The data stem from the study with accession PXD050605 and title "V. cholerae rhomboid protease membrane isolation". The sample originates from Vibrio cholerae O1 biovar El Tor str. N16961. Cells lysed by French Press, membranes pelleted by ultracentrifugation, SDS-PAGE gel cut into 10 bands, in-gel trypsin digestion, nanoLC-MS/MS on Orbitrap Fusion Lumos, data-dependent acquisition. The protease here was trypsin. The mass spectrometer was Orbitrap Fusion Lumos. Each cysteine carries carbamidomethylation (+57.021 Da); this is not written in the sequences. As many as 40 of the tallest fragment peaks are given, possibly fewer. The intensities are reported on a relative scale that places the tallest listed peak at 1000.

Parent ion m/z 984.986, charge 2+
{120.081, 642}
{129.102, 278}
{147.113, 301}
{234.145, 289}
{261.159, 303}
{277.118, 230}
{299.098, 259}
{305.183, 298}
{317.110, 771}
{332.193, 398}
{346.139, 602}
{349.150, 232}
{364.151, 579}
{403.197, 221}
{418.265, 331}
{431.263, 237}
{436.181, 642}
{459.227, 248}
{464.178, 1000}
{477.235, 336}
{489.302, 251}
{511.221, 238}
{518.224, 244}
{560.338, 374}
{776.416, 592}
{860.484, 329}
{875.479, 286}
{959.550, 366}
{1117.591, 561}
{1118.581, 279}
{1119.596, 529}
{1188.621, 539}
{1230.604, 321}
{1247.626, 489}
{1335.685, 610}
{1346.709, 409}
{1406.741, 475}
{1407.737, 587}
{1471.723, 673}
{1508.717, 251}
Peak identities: 147.11 = y1+ +K, 234.15 = y2+ +S, 305.18 = y3+ +A, 418.27 = y4+ +L, 489.30 = y5+ +A, 560.34 = y6+ +A, 776.42 = y8+ +TD, 875.48 = y9+ +V, 1117.59 = y11+ +NQ, 1188.62 = y12+ +A, 1335.69 = y13+ +F, 1406.74 = y14+ +A, 317.11 = b3+ +DSN, 464.18 = b4+ +F, 129.10 = y1-H2O+, 299.10 = b3-H2O+, 436.18 = a4+, 349.15 = internal-SNF, 120.08 = Imm-F, 1407.74 = y14+ isotope
Top candidate: DSNFVAFANQVTDAALASK
Confidence: 99%
Intensity explained: 56%
Taxon: Vibrio cholerae
Measured neutral mass: 1967.957 Da
Another precursor seems to contribute: FSEFLVQCVTNTLVNAK (2+), giving 332.19 = y3+, 364.15 = b3+, 431.26 = y4+, 511.22 = b4+, 860.48 = y8+, 959.55 = y9+, 1346.71 = y12+